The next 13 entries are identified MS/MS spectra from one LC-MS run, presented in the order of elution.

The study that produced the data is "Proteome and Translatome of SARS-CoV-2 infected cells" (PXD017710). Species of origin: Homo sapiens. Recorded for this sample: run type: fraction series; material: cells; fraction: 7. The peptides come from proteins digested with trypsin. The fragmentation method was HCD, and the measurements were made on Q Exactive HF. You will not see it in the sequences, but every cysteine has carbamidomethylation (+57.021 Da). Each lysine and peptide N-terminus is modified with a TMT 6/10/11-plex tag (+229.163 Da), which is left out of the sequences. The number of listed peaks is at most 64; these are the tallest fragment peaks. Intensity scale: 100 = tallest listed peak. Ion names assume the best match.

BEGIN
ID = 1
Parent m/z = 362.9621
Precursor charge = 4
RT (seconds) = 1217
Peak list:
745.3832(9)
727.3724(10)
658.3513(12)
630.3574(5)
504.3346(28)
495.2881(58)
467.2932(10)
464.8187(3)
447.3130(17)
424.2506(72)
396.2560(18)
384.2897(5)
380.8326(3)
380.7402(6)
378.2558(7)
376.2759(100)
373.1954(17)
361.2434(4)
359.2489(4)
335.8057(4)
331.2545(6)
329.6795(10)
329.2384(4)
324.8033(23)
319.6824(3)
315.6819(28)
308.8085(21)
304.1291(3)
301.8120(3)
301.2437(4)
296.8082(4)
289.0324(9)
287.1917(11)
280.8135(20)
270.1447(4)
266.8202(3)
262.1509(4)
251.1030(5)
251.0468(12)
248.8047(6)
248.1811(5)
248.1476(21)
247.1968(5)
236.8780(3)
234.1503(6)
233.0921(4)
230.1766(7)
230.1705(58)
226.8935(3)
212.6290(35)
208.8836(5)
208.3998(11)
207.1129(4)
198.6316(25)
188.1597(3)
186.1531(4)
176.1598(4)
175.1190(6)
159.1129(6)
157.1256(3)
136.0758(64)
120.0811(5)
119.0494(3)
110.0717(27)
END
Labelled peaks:
y1 +K: 376.28
y2 +A: 447.31
y3 +G: 504.33
b1 +G: 287.19
b2 +H: 424.25
b2++: 212.63
b3 +A: 495.29
b3++: 248.15
b4 +Y: 658.35
b4++: 329.68
b5 +S: 745.38
b5++: 373.20
y1-NH3: 359.25
b5-H2O: 727.37
a2: 396.26
a3: 467.29
a4: 630.36
int. YS-H2O: 233.09
int. YS: 251.10
imm(H): 110.07
imm(Y): 136.08
cleaved tag: 230.17
Candidate: GHAYSVTGAK
Certainty: secure

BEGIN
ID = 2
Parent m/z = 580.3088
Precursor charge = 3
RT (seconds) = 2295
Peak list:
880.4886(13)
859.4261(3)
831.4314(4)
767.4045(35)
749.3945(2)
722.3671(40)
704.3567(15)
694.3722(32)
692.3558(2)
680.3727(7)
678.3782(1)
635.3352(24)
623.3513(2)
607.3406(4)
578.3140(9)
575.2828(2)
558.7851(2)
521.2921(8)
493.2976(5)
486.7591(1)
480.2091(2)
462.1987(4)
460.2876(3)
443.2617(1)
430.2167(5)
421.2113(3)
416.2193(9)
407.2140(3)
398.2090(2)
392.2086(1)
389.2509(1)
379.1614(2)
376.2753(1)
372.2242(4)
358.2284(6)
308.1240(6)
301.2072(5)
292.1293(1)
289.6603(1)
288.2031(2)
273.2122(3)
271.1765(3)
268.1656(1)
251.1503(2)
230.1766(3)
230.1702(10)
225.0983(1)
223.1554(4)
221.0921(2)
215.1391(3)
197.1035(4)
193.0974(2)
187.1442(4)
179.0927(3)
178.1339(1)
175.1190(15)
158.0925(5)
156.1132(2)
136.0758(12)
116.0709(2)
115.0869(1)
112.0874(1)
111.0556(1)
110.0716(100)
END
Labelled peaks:
y1 +R: 175.12
y2 +L: 288.20
y3 +T: 389.25
y4 +A: 460.29
y5 +Y: 623.35
y6 +G: 680.37
y7 +S: 767.40
y8 +I: 880.49
b1 +A: 301.21
b2 +G: 358.23
b3 +Y: 521.29
b4 +G: 578.31
b5 +G: 635.34
b6 +S: 722.37
b7 +H: 859.43
b7++: 430.22
b8++ +I: 486.76
b10++ +SG: 558.79
y1-NH3: 158.09
y2-NH3: 271.18
y3-NH3: 372.22
y4-NH3: 443.26
y7-H2O: 749.39
b6-H2O: 704.36
b7-H2O++: 421.21
a1: 273.21
a3: 493.30
a5: 607.34
a6: 694.37
a7: 831.43
int. TL-CO: 187.14
int. GY-CO: 193.10
int. SH-CO: 197.10
int. TL: 215.14
int. GY: 221.09
int. HI-CO: 223.16
int. SH: 225.10
int. HI: 251.15
int. GYA: 292.13
int. SGY: 308.12
int. SGYA: 379.16
imm(H): 110.07
imm(R-NH3): 112.09
imm(Y): 136.08
cleaved tag: 230.17
Candidate: AGYGGSHISGYATLR
Certainty: secure

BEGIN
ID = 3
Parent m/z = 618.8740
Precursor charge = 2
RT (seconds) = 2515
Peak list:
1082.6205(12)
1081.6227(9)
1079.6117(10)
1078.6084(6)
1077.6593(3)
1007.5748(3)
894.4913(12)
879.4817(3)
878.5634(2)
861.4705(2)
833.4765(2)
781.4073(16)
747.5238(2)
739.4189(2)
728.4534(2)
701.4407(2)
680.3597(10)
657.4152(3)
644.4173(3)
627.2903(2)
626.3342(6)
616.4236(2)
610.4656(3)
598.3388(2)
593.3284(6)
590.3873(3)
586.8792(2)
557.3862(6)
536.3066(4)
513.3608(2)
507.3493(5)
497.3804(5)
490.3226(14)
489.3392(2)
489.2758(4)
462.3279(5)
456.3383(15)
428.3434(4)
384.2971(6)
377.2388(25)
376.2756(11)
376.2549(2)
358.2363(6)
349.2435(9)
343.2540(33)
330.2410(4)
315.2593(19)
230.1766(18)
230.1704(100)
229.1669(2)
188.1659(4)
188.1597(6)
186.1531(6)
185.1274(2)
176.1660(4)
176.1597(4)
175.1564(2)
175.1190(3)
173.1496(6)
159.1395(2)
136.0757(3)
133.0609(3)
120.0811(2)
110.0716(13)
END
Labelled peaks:
y1 +K: 376.28
y2 +C: 536.31
y3 +G: 593.33
y4 +S: 680.36
y5 +T: 781.41
y6 +I: 894.49
b1 +L: 343.25
b2 +I: 456.34
b3 +T: 557.39
b4 +S: 644.42
b5 +G: 701.44
b6 +C: 861.47
a1: 315.26
a2: 428.34
a4: 616.42
a6: 833.48
cleaved tag: 230.17
Candidate: LITSGCK
Certainty: secure

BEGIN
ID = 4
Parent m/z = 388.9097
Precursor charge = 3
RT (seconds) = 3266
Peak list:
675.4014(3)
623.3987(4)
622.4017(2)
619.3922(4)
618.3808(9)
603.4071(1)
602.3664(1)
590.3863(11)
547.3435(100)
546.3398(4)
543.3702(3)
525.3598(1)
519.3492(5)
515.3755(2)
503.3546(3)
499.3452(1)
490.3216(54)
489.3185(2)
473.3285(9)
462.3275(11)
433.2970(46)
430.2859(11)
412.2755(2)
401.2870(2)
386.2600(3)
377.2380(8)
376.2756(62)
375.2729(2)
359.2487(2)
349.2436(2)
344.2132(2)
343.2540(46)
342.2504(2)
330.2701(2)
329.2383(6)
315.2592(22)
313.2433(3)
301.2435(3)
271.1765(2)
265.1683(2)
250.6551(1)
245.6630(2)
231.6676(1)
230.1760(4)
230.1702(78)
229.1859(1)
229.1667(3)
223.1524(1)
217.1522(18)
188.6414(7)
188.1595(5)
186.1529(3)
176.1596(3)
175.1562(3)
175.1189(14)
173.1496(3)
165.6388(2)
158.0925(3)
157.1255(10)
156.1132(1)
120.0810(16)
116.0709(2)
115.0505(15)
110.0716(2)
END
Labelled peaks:
y1 +K: 376.28
y1++: 188.64
y2 +G: 433.30
y2++: 217.15
y3++ +G: 245.66
b1 +L: 343.25
b2 +F: 490.32
b3 +G: 547.34
b4 +A: 618.38
b5 +G: 675.40
y1-NH3: 359.25
a1: 315.26
a2: 462.33
a3: 519.35
a4: 590.39
int. GG: 115.05
imm(F): 120.08
cleaved tag: 230.17
Candidate: LFGAGGGK
Certainty: secure

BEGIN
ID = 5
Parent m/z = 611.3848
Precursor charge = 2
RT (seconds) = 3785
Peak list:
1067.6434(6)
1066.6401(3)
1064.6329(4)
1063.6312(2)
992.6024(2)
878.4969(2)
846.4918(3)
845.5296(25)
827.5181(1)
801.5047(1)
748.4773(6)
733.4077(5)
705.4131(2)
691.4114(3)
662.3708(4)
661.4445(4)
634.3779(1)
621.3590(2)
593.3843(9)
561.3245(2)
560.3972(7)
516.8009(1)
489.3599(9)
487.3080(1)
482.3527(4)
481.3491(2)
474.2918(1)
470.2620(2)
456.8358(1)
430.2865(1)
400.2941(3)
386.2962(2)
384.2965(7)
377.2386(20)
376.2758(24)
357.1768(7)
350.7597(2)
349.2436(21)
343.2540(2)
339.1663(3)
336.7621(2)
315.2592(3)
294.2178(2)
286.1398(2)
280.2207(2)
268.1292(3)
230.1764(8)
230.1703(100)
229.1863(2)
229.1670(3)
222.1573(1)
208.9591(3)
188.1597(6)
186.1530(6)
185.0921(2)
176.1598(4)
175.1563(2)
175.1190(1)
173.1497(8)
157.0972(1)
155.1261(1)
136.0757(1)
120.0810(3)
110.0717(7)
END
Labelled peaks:
y1 +K: 376.28
y2 +I: 489.36
y3 +A: 560.40
y4 +T: 661.44
y5 +S: 748.48
y6 +P: 845.53
b1 +F: 377.24
b2 +P: 474.29
b3 +S: 561.32
b4 +T: 662.37
b5 +A: 733.41
b6 +I: 846.49
y6-H2O: 827.52
a1: 349.24
a4: 634.38
a5: 705.41
int. PST-H2O: 268.13
int. PST: 286.14
int. PSTA: 357.18
int. PSTAI: 470.26
imm(F): 120.08
cleaved tag: 230.17
Candidate: FPSTAIK
Certainty: secure

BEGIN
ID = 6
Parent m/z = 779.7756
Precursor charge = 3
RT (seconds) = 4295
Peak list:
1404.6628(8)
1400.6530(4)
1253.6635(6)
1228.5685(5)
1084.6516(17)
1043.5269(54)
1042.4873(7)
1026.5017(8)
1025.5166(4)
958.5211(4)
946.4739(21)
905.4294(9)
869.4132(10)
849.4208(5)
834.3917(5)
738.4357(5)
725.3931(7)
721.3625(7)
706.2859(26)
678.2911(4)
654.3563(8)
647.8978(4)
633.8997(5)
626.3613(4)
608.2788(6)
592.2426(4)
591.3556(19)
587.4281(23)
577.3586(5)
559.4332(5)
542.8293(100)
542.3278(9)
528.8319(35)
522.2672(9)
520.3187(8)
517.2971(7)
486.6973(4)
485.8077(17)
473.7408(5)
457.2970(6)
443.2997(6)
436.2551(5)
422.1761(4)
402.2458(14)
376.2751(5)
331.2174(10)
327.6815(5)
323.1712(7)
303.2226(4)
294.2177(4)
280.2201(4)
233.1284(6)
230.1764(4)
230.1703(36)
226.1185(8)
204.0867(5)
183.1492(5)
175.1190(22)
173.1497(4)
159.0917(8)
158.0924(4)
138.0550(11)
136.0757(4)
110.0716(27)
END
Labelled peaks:
y1 +R: 175.12
y5: 608.28
y6 +I: 721.36
y7 +Q: 849.42
y8 +P: 946.47
y8++: 473.74
y9 +P: 1043.53
y9++: 522.27
y11 +PL: 1253.66
b1 +K: 587.43
b1++: 294.22
b4++ +PTQ: 457.30
b5++ +G: 485.81
b6 +N: 1084.65
b6++: 542.83
b7++ +P: 591.36
b8++ +L: 647.90
y1-NH3: 158.09
y9-H2O: 1025.52
y9-NH3: 1026.50
a1: 559.43
int. PQ: 226.12
int. PPQ: 323.17
int. LPPQ: 436.26
cleaved tag: 230.17
Candidate: KPTQGNPLPPQIFNGDR
Certainty: secure

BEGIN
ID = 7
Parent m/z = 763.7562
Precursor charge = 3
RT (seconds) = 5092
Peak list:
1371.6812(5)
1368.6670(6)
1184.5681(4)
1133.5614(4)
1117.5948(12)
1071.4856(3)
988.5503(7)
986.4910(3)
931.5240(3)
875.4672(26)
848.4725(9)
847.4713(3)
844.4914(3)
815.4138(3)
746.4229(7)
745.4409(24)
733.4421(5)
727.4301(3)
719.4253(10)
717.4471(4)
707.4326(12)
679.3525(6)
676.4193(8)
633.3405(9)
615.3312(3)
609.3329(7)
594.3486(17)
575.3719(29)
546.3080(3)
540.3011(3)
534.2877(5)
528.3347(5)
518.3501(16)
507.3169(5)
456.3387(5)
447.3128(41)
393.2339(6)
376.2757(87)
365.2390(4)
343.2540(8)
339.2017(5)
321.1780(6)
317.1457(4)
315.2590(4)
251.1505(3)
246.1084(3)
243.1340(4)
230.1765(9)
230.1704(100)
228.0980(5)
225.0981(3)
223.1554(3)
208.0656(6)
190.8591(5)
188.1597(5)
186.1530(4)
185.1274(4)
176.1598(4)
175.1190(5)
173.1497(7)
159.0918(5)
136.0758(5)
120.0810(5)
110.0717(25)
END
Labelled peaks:
y1 +K: 376.28
y2 +M: 507.32
y3 +S: 594.35
y4 +L: 707.43
y5 +H: 844.49
y6 +S: 931.52
b3 +TSQ: 546.31
b4 +S: 633.34
b5 +L: 746.42
b6 +E: 875.47
b7 +I: 988.55
b8 +E: 1117.59
b4-H2O: 615.33
a6: 847.47
imm(H): 110.07
cleaved tag: 230.17
Candidate: TSQSLEIELQSHLSMK
Certainty: secure

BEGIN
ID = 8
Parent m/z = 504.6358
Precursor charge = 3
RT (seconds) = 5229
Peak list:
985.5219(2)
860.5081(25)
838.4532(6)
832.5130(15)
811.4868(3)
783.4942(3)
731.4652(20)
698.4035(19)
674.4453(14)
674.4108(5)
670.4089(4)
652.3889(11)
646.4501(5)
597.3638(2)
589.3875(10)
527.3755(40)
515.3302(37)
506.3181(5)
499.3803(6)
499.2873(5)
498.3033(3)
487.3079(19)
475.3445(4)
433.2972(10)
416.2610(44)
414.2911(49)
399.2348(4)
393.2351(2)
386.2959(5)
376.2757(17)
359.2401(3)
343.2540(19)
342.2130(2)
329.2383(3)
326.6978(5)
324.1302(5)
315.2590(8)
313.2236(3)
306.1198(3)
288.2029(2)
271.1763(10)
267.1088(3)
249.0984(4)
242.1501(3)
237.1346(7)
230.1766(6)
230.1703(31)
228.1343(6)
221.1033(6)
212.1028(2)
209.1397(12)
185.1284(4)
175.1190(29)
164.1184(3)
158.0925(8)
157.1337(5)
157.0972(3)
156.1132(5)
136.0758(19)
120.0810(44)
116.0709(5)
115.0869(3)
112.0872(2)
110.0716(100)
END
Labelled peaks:
y1 +R: 175.12
y2 +L: 288.20
y3 +A: 359.24
y4 +G: 416.26
y5 +V: 515.33
y6 +H: 652.39
y6++: 326.70
y8 +GE: 838.45
y9 +F: 985.52
b1 +L: 343.25
b2 +A: 414.29
b3 +L: 527.38
b4 +F: 674.45
b5 +G: 731.47
b6 +E: 860.51
b7++ +H: 499.29
y1-NH3: 158.09
y2-NH3: 271.18
y3-NH3: 342.21
y4-NH3: 399.23
y5-NH3: 498.30
a1: 315.26
a2: 386.30
a3: 499.38
a4: 646.45
a6: 832.51
int. VG: 157.10
int. AL-CO: 157.13
int. AL: 185.13
int. HV-CO: 209.14
int. VGA: 228.13
int. HV: 237.13
int. GAL: 242.15
int. EH-H2O: 249.10
int. EH: 267.11
int. GEH-H2O: 306.12
int. GEH: 324.13
imm(H): 110.07
imm(R-NH3): 112.09
imm(F): 120.08
cleaved tag: 230.17
Candidate: LALFGEHVGALR
Certainty: secure
Probably mixed in: VSAPNLLNVK/3 at m/z 504.99, with y1 376.28, y2 475.34, b3 487.31, y3 589.39, b5 698.40, b6 811.49

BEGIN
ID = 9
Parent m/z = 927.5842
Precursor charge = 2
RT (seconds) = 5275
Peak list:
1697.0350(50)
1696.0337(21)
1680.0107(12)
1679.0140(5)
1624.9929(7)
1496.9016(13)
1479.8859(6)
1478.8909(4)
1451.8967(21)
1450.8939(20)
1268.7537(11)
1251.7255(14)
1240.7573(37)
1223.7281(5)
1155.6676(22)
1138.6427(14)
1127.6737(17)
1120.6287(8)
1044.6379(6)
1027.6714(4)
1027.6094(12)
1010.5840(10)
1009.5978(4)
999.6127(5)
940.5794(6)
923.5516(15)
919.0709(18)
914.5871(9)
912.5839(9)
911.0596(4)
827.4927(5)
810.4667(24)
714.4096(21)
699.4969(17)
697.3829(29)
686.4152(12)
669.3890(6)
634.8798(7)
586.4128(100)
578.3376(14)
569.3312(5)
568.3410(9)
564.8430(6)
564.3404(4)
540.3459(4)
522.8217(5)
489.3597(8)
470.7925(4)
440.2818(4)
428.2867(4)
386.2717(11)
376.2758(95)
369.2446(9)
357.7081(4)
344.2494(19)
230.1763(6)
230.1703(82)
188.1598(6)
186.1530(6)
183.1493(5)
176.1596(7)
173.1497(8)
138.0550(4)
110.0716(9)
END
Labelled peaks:
y1 +K: 376.28
y2 +I: 489.36
y3 +P: 586.41
y4 +L: 699.50
y6 +SQ: 914.59
y7 +L: 1027.67
b1 +R: 386.27
b4 +AQE: 714.41
b5 +I: 827.49
b6 +L: 940.58
b6++: 470.79
b7 +S: 1027.61
b8 +Q: 1155.67
b8++: 578.34
b9 +L: 1268.75
b9++: 634.88
b11 +PI: 1478.89
y11-H2O: 1450.89
b2-NH3: 440.28
b3-NH3: 568.34
b4-NH3: 697.38
b5-NH3: 810.47
b6-NH3: 923.55
b7-H2O: 1009.60
b7-NH3: 1010.58
b8-NH3: 1138.64
b8-H2O++: 569.33
b9-NH3: 1251.73
a4: 686.42
a6: 912.58
a7: 999.61
a8: 1127.67
a9: 1240.76
precursor-NH3++: 919.07
cleaved tag: 230.17
y11-H2O iso1: 1451.90
b11 iso1: 1479.89
Candidate: RAQEILSQLPIK
Certainty: secure

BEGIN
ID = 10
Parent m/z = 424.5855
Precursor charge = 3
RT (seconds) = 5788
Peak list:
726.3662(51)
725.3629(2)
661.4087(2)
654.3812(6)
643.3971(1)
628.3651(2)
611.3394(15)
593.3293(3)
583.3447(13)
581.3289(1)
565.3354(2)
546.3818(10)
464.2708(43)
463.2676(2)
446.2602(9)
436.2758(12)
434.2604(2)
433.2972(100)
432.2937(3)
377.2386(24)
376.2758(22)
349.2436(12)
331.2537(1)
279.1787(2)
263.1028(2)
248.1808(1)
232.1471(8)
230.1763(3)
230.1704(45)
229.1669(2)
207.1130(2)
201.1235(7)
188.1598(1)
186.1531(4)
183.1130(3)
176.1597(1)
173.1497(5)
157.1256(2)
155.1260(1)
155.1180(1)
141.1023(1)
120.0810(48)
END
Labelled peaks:
y1 +K: 376.28
y2 +G: 433.30
y3 +L: 546.38
y4 +D: 661.41
b1 +F: 377.24
b2 +S: 464.27
b3 +F: 611.34
b4 +D: 726.37
y4-H2O: 643.40
b2-H2O: 446.26
b3-H2O: 593.33
a1: 349.24
a2: 436.28
a3: 583.34
int. FD: 263.10
imm(F): 120.08
cleaved tag: 230.17
Candidate: FSFDLGK
Certainty: secure

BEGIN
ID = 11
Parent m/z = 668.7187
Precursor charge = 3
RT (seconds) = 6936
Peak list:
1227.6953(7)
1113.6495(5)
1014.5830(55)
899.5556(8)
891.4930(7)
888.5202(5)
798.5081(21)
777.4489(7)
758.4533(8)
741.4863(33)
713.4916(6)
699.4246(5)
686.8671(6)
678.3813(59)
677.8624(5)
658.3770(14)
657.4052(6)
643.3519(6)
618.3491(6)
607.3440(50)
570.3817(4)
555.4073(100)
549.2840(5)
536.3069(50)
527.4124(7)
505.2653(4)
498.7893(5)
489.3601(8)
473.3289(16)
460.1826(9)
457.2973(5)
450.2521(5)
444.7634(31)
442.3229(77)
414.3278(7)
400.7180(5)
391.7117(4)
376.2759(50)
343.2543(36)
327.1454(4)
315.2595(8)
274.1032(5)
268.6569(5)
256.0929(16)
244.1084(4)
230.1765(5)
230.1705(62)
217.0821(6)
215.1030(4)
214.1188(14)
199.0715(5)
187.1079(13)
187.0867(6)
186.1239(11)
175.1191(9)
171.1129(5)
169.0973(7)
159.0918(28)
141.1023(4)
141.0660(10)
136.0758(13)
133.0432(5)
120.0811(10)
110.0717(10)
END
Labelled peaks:
y1 +K: 376.28
y2 +C: 536.31
y2++: 268.66
y3 +A: 607.34
y4 +A: 678.38
y5 +V: 777.45
y6 +N: 891.49
b1 +L: 343.25
b2 +V: 442.32
b3 +I: 555.41
b4 +W: 741.49
b5 +G: 798.51
b6 +T: 899.56
b7 +D: 1014.58
b8 +V: 1113.65
b9 +N: 1227.70
a1: 315.26
a2: 414.33
a3: 527.41
a4: 713.49
int. VA: 171.11
int. VN-CO: 186.12
int. DV-CO: 187.11
int. TD-H2O: 199.07
int. VN: 214.12
int. DV: 215.10
int. TD: 217.08
int. WG: 244.11
int. GTD-H2O: 256.09
int. GTD: 274.10
int. WGTD: 460.18
imm(C(cam)): 133.04
imm(W): 159.09
cleaved tag: 230.17
Candidate: LVIWGTDVNVAACK
Certainty: secure

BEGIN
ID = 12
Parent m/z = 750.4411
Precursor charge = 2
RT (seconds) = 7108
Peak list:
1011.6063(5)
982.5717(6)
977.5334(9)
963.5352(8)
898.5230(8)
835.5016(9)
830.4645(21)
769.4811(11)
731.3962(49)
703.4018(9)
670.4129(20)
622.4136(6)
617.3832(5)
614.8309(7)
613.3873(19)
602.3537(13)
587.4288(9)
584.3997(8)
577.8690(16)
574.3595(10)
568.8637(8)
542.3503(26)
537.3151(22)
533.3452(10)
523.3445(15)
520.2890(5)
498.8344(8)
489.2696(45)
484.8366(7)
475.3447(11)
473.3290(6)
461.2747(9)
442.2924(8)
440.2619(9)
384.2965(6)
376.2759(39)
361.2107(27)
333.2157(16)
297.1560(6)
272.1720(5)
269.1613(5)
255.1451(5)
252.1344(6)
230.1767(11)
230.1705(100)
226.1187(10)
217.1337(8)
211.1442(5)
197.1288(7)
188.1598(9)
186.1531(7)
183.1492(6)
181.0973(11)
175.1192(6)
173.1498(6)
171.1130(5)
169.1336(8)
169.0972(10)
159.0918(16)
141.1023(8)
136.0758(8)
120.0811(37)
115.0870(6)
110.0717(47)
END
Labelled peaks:
y1 +K: 376.28
y2 +F: 523.34
y3 +F: 670.41
y4 +V: 769.48
y5 +E: 898.52
y6 +I: 1011.61
b1 +M: 361.21
b2 +Q: 489.27
b3 +I: 602.35
b4 +E: 731.40
b5 +V: 830.46
b6 +F: 977.53
a1: 333.22
a2: 461.27
a3: 574.36
a4: 703.40
imm(F): 120.08
cleaved tag: 230.17
Candidate: MQIEVFFK
Certainty: secure

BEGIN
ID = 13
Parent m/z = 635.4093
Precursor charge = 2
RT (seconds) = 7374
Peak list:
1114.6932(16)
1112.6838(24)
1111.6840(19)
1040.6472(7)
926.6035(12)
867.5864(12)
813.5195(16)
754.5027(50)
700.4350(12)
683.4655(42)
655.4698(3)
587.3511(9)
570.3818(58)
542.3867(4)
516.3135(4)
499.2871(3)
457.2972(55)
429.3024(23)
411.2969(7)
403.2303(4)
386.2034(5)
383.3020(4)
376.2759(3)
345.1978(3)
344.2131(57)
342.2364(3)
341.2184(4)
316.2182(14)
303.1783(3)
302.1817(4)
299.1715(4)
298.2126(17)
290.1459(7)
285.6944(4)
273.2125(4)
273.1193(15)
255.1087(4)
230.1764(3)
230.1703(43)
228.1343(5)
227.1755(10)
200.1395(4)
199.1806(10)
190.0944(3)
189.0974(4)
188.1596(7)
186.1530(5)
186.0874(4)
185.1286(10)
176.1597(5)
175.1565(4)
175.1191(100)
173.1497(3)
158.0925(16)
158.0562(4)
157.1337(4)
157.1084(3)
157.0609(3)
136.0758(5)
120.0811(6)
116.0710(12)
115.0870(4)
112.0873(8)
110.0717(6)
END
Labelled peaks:
y1 +R: 175.12
y2 +D: 290.15
y3 +I: 403.23
y4 +L: 516.31
y5 +A: 587.35
y6 +I: 700.44
y7 +I: 813.52
y8 +I: 926.60
b1 +N: 344.21
b2 +I: 457.30
b3 +I: 570.38
b4 +I: 683.47
b5 +A: 754.50
b6 +L: 867.59
y1-H2O: 157.11
y1-NH3: 158.09
y2-NH3: 273.12
y3-NH3: 386.20
y4-NH3: 499.29
a1: 316.22
a2: 429.30
a3: 542.39
a4: 655.47
int. IA-CO: 157.13
int. IA: 185.13
int. II-CO: 199.18
int. II: 227.18
int. IIA: 298.21
int. IIIA: 411.30
imm(R-NH3): 112.09
cleaved tag: 230.17
Candidate: NIIIALIDR
Certainty: secure